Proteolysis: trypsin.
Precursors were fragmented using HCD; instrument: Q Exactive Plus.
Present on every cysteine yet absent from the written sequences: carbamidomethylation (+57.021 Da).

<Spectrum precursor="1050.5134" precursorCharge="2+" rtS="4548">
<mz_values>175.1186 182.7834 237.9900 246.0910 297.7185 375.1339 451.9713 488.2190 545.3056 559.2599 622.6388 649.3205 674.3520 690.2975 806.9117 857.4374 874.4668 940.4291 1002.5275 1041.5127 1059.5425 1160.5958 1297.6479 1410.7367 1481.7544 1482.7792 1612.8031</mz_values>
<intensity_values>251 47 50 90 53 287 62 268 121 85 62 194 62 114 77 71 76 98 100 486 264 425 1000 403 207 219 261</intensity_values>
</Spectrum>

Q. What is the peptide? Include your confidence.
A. MNELMALHTGQSLEQIER
P(correct): 99%
Other possibilities: none close

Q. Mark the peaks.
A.
y(1) 175.1186
y(4) 545.3056
y(5) 674.3520
y(7) 874.4668
y(8) 1002.5275
y(9) 1059.5425
y(10) 1160.5958
y(11) 1297.6479
y(11)++ 649.3205
y(12) 1410.7367
y(13) 1481.7544
y(14) 1612.8031
y(14)++ 806.9117
b(2) 246.0910
b(3) 375.1339
b(4) 488.2190
b(6) 690.2975
b(8) 940.4291
y(7)-NH3 857.4374
p-H2O++ 1041.5127

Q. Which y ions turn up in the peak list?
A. y1, y4, y5, y7, y8, y9, y10, y11, y12, y13 and y14.